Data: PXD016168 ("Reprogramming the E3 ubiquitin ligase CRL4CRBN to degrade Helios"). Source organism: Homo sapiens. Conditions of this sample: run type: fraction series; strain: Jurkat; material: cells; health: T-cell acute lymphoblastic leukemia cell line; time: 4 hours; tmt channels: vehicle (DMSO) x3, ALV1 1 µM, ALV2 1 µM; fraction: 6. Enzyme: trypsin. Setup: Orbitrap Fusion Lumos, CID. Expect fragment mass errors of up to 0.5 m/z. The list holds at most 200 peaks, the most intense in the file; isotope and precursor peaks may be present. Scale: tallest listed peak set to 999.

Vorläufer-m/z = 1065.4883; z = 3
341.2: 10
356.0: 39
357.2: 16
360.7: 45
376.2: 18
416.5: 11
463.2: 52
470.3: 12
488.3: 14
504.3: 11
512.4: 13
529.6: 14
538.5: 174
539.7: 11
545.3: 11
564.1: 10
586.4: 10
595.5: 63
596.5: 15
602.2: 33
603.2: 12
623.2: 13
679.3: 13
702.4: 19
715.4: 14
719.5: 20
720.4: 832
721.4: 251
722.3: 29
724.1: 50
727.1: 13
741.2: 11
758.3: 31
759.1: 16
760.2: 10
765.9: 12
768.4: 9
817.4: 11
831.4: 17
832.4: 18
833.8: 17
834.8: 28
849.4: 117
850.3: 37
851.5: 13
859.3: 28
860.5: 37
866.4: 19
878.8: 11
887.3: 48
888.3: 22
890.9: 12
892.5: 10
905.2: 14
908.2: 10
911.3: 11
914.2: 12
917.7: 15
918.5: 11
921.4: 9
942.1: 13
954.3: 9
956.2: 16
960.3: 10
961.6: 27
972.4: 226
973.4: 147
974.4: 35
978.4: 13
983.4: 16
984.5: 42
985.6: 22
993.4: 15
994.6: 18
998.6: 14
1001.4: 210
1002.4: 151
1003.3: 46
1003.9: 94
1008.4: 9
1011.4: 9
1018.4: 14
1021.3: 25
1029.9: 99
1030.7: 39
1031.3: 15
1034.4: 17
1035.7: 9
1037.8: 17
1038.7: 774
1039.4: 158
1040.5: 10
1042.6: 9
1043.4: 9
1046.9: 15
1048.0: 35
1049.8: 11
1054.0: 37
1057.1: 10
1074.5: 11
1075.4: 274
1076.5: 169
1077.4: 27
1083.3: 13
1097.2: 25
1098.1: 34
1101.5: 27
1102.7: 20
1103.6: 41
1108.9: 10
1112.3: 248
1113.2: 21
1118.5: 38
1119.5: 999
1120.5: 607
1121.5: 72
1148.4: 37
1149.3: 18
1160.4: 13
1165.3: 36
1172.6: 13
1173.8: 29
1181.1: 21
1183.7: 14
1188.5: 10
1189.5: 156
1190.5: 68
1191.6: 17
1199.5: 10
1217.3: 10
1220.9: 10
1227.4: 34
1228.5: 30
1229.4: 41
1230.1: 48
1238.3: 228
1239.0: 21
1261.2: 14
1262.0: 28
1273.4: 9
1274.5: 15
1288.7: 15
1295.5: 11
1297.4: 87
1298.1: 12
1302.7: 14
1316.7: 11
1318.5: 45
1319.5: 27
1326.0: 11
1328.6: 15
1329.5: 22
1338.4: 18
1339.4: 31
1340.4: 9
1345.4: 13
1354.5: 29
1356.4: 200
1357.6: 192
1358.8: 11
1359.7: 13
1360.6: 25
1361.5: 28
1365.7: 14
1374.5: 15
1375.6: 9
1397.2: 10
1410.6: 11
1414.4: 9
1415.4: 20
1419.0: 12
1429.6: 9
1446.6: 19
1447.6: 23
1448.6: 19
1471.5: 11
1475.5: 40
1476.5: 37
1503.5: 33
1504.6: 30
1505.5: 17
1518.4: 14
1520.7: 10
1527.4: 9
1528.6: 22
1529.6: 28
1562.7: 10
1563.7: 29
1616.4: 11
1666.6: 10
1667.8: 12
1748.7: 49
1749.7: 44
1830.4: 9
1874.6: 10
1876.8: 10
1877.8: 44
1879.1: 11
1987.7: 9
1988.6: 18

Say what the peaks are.
360.7 y4(2+), 463.2 y2, 538.5 y7(2+), 602.2 b4, 603.2 b4 M+1, 720.4 y4, 721.4 y4 M+1, 849.4 y5, 850.3 y5 M+1, 859.3 b6, 860.5 y12(2+), 961.6 y14(2+), 972.4 b7, 973.4 b7 M+1, 1003.9 b16(2+), 1029.9 y16-17(2+) or y16-18(2+), 1038.7 y16(2+), 1075.4 y7, 1076.5 y7 M+1, 1101.5 b8-18, 1102.7 b8-18 M+1, 1112.3 y17(2+), 1119.5 b8, 1120.5 b8 M+1, 1189.5 y8, 1190.5 y8 M+1, 1238.3 b20(2+), 1297.4 y20(2+), 1318.5 y9, 1319.5 y9 M+1, 1360.6 b11, 1748.7 b14, 1749.7 b14 M+1

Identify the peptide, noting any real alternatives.
(tmt)-EEGGPC(cam)LFPGSDSWQENPEEPC(cam)SK(tmt) (prob. 0.99)

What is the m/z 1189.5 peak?
m/z 1189.5 is identified as y8, representing the last 8 residues (NPEEPCSK), charge 1+.

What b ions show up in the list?
b4, b6, b7, b8, b11, b14, b16 and b20.

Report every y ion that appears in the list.
y2, y4, y5, y7, y8, y9, y12, y14, y16, y17 and y20.

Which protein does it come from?
E3 ubiquitin-protein ligase RNF213 (RNF213, Q63HN8), residues 57 to 80.